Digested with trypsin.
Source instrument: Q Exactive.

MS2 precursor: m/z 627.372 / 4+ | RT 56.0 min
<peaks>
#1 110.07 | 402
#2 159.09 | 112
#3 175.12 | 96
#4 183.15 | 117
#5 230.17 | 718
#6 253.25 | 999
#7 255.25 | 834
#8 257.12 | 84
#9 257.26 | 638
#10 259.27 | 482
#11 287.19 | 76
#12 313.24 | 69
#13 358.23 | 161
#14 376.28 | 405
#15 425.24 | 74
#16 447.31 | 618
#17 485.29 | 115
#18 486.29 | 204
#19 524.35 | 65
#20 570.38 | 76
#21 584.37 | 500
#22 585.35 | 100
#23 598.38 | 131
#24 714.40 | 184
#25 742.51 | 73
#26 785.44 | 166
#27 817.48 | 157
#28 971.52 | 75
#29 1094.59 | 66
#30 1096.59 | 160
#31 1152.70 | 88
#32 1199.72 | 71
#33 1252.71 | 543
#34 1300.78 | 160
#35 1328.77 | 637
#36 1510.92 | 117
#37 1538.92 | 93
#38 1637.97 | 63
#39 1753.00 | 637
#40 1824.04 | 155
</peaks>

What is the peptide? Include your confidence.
{"(+229.16)-QQVEAWK(+229.16)PIVDAVHAK(+229.16)": "99%"}

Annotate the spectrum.
mz,ion
230.17,whole tag
1328.77,b(7)
1753.00,b(11)
447.31,y(2)
584.37,y(3)
376.28,y(1)
110.07,immonium H
486.29,b(2)
714.40,b(4)
785.44,b(5)
358.23,b(1)
1300.78,a(7)
1824.04,b(12)
1510.92,a(9)
159.09,immonium W
585.35,b(3)
1538.92,b(9)
971.52,b(6)
425.24,int. PIVD
1637.97,b(10)